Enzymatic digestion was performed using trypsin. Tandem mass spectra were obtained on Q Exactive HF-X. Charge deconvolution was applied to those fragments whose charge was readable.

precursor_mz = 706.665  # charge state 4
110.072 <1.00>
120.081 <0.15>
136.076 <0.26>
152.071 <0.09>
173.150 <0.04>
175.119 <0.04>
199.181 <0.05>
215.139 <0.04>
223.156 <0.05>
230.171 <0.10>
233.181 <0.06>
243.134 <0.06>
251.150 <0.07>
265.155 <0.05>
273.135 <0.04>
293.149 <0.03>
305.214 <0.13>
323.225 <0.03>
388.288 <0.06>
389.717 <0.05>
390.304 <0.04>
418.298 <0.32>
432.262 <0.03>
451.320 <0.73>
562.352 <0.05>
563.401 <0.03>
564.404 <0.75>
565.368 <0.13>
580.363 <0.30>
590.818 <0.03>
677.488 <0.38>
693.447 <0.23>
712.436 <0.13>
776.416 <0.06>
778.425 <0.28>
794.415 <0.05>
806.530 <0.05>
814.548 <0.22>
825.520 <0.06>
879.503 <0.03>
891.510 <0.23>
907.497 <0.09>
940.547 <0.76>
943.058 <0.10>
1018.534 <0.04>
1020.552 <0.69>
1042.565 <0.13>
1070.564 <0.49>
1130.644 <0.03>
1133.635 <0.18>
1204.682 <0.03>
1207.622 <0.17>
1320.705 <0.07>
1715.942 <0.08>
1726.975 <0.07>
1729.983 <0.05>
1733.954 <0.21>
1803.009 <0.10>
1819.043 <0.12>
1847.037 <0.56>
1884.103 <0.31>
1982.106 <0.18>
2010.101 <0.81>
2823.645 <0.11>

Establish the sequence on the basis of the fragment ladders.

Since the precursor at m/z 706.665 has charge 4+, its neutral mass is 2822.631 Da.

y-ion ladder, read starting at the C-terminus, from H2O plus a proton (19.018):
y1 451.320: +432.302 = K(+304.21)
y2 564.404: +113.084 = L/I
y3 677.488: +113.084 = L/I
y4 814.548: +137.060 = H
y ion 1884.103: +1069.555 = an open gap
Interval from the last y ion to the full peptide (MH+): 939.54 = an open gap

The b series goes from the N-terminus, and its starting value is a proton (1.007):
b1 418.298: +417.291 = L/I with the terminal +304.21
b2 565.368: +147.070 = F
b3 712.436: +147.068 = F
b4 825.520: +113.084 = L/I
b5 940.547: +115.027 = D
b ion 1733.954: +793.407 = an open gap
b ion 1847.037: +113.083 = L/I
b ion 2010.101: +163.064 = Y

These steps get as far as [TMTpro]-LFFLD[793.407]LYHLLK[TMTpro], leaving the gaps open. L = Leu or Ile.

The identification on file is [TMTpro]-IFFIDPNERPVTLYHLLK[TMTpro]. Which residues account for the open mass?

The gap of 793.407 is PNERPVT, calculated 793.408.
Its calculated mass is 2822.634 Da, and the precursor gives 2822.631.

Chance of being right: 99%
Peak labels: 110.072: Imm-H, 120.081: Imm-F, 136.076: Imm-Y, 215.139: internal-TL, 223.156: internal-HL-CO, 251.150: internal-HL, 305.214: intact tag, 390.304: a1, 418.298: b1, 451.320: y1, 564.404: y2, 565.368: b2, 677.488: y3, 712.436: b3, 814.548: y4, 825.520: b4, 940.547: b5, 1133.635: b7-H2O, 1715.942: b12-H2O, 1733.954: b12, 1819.043: a13, 1847.037: b13, 1884.103: y13, 1982.106: y14-NH3, 2010.101: b14, 2823.645: prec